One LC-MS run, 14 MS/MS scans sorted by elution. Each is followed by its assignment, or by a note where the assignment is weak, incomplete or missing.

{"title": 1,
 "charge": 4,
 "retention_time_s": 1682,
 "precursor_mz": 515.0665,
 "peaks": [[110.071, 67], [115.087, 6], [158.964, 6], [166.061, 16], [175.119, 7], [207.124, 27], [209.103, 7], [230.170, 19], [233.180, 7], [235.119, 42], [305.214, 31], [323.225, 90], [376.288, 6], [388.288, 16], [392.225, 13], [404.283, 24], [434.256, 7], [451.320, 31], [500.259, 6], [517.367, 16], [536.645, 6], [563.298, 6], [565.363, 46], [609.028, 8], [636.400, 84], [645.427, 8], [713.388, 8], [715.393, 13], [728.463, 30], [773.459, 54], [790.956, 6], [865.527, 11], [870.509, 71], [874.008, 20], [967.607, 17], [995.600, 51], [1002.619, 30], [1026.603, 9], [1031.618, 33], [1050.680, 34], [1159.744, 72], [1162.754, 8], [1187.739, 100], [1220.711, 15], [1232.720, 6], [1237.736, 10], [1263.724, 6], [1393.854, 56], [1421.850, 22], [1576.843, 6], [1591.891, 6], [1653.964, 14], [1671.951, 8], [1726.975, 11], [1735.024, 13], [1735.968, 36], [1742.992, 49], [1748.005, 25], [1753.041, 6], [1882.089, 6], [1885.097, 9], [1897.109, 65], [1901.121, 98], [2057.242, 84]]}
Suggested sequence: [+304.2071]-VK[+304.2071]EHYRANK[+304.2071] (prob. 55%)
Assignments: imm. H (110.07); intact tag (305.21); a1 (376.29); b1 (404.28); y1 (451.32); y2 (565.36); y3 (636.40); a6 (1393.85); b6 (1421.85); y8 (1653.96); parent (2057.24)

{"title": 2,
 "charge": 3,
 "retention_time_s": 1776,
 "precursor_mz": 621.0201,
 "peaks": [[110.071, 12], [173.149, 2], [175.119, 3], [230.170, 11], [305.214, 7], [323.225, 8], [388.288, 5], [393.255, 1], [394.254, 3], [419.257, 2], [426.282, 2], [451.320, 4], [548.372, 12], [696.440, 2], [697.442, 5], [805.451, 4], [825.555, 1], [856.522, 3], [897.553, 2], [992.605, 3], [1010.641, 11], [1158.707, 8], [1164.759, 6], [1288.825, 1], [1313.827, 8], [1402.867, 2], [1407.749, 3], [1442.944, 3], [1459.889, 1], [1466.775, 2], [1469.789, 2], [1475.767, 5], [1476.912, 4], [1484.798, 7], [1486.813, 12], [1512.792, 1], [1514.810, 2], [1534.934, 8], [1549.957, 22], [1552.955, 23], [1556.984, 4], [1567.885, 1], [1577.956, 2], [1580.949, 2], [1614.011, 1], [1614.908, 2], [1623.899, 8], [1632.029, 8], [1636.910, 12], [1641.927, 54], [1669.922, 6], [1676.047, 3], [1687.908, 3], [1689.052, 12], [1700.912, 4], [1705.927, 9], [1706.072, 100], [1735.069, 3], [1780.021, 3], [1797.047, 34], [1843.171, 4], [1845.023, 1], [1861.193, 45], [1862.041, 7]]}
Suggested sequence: unknown

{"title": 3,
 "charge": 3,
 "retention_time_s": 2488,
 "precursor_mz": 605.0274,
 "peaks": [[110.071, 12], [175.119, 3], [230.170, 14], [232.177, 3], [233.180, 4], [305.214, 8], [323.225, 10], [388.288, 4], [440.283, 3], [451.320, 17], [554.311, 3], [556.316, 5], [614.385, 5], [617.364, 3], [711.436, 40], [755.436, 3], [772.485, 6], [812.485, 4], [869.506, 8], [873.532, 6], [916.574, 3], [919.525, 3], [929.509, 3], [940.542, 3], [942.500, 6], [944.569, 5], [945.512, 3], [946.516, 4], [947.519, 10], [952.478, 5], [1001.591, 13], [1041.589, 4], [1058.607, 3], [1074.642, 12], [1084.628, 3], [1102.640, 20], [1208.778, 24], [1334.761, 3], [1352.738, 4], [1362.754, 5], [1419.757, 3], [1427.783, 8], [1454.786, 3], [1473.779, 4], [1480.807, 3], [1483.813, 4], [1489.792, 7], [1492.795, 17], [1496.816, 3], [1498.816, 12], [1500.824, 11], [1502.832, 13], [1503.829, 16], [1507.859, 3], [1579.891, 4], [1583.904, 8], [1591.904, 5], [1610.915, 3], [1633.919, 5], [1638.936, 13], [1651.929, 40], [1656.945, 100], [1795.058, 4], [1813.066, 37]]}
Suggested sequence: unknown

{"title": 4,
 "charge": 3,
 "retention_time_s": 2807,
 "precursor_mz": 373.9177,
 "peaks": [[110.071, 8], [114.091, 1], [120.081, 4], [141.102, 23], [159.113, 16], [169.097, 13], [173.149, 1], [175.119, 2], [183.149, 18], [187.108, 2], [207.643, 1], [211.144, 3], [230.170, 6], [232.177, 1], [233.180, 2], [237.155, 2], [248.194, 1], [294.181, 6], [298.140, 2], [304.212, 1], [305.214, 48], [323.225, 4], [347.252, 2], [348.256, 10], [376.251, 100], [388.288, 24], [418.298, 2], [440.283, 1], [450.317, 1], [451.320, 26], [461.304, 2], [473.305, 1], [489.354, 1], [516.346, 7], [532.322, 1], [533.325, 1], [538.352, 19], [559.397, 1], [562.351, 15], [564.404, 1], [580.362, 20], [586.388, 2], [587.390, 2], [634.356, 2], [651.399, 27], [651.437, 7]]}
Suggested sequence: unidentified

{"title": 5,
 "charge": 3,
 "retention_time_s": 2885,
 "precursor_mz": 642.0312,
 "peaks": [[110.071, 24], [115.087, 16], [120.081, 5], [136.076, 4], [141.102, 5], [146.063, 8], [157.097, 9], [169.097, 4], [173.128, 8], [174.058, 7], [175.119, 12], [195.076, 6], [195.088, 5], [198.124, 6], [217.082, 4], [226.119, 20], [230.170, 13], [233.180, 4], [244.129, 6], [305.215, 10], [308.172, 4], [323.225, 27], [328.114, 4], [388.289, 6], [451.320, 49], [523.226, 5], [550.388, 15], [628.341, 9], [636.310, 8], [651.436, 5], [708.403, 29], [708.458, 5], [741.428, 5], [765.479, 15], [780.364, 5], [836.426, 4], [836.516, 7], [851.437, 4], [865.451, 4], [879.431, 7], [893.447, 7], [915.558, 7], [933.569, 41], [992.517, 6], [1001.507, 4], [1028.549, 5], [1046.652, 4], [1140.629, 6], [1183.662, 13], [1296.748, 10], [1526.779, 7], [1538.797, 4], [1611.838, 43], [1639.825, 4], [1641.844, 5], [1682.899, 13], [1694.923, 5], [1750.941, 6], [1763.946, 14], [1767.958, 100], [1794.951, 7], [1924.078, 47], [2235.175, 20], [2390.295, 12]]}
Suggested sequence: [+304.2071]-GK[+304.2071]EMEIPQVER (prob. 55%)
Assignments: y1 (175.12); intact tag (305.22); y5 (628.34); y6 (741.43); y8 (1001.51); b5 (1183.66); b6 (1296.75); parent (1924.08)

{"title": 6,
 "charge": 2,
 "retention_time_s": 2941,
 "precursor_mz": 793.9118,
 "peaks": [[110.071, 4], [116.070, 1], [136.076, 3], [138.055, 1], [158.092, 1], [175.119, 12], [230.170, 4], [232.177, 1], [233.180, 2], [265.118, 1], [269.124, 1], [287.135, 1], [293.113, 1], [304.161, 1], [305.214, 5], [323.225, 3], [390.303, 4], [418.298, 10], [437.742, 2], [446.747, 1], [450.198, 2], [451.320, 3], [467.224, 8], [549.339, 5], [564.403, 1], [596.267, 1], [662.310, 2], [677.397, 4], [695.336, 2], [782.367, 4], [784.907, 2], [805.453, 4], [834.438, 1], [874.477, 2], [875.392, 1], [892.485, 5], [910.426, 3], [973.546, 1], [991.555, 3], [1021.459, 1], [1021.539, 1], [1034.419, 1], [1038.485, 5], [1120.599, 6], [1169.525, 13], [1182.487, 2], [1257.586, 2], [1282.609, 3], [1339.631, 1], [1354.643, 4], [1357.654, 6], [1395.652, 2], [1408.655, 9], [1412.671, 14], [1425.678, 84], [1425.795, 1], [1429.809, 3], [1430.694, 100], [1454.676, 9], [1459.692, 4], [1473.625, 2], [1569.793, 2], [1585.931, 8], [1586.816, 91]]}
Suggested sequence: not identified

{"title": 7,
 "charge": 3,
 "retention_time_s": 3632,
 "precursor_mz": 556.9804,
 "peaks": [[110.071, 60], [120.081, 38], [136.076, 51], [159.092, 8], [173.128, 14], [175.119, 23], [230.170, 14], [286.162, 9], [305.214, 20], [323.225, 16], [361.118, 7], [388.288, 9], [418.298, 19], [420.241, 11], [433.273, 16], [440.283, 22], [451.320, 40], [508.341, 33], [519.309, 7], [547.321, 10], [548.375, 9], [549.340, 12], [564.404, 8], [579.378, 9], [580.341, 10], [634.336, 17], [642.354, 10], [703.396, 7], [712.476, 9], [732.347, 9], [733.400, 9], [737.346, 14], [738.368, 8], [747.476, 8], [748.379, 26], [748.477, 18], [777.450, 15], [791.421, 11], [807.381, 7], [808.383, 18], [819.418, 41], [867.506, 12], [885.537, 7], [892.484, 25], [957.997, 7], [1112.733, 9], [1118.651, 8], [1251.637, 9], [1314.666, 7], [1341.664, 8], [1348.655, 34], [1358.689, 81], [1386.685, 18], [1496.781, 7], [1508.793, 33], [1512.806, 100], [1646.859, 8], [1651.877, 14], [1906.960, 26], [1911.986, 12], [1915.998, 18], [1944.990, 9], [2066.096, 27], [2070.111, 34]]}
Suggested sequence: no reliable match

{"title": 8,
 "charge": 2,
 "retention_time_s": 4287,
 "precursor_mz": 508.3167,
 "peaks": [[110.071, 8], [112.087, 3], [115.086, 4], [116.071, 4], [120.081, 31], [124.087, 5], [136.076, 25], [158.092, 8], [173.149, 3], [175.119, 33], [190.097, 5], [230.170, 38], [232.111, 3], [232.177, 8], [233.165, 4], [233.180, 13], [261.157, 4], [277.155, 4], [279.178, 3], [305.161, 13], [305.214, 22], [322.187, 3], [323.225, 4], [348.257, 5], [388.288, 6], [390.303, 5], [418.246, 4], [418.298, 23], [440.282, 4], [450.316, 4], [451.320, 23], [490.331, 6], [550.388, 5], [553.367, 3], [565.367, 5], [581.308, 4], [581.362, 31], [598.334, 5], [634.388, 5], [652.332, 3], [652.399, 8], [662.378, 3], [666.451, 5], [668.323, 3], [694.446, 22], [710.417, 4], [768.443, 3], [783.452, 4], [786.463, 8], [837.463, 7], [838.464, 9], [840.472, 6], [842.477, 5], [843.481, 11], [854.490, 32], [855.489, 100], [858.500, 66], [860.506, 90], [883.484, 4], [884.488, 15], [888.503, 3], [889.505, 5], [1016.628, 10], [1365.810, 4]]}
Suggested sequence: unassigned

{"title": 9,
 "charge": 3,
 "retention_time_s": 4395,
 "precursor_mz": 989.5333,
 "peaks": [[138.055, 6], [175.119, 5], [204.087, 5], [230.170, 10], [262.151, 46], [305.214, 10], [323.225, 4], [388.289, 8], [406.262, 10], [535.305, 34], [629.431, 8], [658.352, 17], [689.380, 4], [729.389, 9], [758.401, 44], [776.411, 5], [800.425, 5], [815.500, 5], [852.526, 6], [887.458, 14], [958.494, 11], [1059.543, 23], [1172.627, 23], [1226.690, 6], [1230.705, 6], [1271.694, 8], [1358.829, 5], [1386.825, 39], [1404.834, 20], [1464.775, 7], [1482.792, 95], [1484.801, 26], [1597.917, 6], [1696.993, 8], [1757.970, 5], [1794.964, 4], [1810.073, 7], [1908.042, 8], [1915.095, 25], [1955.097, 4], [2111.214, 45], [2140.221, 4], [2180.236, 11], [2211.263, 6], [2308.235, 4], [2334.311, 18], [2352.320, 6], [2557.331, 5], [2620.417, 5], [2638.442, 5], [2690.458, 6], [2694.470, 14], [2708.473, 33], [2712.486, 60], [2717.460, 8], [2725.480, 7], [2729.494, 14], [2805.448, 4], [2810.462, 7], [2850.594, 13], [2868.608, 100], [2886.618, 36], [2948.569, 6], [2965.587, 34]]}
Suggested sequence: unknown

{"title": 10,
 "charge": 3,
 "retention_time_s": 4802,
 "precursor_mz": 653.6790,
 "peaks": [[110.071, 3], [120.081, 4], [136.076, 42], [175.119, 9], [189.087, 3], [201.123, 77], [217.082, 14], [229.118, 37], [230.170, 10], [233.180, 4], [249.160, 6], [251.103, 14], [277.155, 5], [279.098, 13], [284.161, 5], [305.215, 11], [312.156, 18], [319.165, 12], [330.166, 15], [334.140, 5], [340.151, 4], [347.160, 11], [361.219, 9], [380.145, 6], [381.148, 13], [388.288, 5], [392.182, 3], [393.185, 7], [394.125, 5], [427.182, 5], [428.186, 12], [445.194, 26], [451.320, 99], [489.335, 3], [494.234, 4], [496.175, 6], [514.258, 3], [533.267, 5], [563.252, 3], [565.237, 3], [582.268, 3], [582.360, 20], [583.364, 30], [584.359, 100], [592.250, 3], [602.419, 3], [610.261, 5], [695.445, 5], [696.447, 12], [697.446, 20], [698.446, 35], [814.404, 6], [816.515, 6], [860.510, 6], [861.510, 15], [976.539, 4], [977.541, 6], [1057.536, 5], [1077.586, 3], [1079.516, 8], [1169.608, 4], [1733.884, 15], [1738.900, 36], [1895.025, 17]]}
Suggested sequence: no reliable match

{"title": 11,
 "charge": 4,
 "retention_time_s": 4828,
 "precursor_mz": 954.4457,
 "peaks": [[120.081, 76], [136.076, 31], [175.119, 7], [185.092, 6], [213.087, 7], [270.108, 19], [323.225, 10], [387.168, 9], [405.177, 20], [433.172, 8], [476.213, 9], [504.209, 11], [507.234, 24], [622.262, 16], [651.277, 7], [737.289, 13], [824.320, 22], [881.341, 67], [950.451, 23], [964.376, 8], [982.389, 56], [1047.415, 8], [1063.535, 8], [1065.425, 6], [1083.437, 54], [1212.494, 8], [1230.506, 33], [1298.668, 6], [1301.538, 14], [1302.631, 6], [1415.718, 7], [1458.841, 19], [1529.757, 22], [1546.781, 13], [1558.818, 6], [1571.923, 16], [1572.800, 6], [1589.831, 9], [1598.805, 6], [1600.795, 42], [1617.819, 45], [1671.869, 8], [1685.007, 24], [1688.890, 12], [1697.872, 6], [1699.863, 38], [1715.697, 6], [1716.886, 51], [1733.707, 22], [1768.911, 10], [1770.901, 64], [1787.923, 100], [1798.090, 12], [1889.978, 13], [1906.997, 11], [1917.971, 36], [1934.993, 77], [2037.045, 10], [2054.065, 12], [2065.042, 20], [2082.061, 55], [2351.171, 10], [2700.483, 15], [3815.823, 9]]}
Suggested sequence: no peptide assigned

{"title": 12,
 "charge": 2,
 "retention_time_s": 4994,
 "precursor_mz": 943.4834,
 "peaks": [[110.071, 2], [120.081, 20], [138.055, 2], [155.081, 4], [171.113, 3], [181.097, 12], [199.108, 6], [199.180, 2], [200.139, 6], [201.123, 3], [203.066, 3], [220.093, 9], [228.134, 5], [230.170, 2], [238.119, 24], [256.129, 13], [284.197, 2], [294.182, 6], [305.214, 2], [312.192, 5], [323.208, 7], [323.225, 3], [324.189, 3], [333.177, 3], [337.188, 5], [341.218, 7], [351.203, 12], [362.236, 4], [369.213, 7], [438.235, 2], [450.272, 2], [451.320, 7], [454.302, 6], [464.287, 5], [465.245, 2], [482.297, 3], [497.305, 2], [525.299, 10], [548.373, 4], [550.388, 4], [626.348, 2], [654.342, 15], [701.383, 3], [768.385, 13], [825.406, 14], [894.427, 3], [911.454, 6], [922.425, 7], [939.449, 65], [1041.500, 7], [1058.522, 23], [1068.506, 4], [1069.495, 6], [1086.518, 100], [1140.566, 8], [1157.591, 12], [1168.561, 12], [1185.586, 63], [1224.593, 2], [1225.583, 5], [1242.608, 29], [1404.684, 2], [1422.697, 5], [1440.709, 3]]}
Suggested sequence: unassigned

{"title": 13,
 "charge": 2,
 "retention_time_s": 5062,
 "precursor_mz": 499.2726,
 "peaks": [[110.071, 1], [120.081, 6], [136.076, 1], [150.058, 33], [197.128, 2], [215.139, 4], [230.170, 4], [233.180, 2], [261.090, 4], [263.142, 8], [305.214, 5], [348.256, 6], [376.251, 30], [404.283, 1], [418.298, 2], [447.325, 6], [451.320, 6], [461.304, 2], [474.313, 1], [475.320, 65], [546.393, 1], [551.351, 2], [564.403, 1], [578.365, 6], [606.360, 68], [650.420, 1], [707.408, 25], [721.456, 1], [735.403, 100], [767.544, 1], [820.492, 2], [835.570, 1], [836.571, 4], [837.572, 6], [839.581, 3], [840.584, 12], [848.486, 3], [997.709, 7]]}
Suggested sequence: none found

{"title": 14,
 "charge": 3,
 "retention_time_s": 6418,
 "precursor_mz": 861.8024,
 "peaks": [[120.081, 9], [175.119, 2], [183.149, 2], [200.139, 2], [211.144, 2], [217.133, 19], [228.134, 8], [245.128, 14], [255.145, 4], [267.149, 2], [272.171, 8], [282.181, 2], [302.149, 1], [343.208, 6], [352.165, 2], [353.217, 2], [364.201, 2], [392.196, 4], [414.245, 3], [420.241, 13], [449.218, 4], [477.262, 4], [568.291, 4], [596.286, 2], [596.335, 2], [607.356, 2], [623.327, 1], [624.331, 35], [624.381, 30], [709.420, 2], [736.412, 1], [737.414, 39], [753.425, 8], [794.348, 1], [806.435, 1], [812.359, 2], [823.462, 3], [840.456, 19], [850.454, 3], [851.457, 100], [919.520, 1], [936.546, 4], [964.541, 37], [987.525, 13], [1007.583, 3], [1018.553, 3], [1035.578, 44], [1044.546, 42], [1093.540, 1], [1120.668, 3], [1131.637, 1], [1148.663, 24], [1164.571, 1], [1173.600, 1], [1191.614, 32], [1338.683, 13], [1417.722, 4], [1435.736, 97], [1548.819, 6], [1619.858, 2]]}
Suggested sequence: not identified

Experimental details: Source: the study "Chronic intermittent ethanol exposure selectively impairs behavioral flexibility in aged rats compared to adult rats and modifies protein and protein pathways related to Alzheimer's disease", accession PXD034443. The sample under study is from Rattus norvegicus. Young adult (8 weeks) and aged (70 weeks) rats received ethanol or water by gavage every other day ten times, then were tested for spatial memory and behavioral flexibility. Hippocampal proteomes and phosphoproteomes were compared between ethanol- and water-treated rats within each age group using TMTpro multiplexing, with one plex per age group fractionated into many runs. Protein cleavage by trypsin. What were the spectra measured on? Q Exactive HF.